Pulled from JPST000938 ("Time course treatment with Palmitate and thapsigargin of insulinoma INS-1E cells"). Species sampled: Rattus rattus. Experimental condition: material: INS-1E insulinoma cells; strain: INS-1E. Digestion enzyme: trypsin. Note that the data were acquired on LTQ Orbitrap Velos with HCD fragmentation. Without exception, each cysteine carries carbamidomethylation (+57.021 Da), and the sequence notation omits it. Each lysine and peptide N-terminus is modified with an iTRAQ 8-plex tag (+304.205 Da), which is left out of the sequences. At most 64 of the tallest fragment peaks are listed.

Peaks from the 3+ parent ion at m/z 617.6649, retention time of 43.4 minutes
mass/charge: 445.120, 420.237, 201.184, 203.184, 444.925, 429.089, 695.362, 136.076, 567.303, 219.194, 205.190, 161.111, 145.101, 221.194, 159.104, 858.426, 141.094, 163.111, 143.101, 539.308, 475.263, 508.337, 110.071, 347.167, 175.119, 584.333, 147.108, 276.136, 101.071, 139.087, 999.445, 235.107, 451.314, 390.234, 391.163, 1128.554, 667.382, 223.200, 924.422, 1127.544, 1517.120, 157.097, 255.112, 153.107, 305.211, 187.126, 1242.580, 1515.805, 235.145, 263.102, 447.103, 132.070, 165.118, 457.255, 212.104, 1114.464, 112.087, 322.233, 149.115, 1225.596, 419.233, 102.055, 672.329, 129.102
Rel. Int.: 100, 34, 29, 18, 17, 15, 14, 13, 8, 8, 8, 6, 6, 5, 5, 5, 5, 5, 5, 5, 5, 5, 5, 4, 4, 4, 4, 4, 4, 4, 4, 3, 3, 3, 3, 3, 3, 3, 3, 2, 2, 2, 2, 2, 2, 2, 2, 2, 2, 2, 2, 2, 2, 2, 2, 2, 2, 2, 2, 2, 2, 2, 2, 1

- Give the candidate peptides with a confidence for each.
  DFQYVDRDGK (0.99)

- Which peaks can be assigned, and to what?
  451.314 y1
508.337 y2
390.234 y4 2+
420.237 b1
567.303 b2
695.362 b3
858.426 b4
672.329 b8 2+
539.308 a2
101.071 immonium Q
112.087 immonium R-NH3
136.076 immonium Y
305.211 whole tag

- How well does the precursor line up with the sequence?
  Theoretical m/z 617.6667; mass error -3.0 ppm.

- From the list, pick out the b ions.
  b1, b2, b3, b4 and b8.

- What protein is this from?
  Epsin-1 (Epn1, O88339, Rattus norvegicus), residues 108 to 117.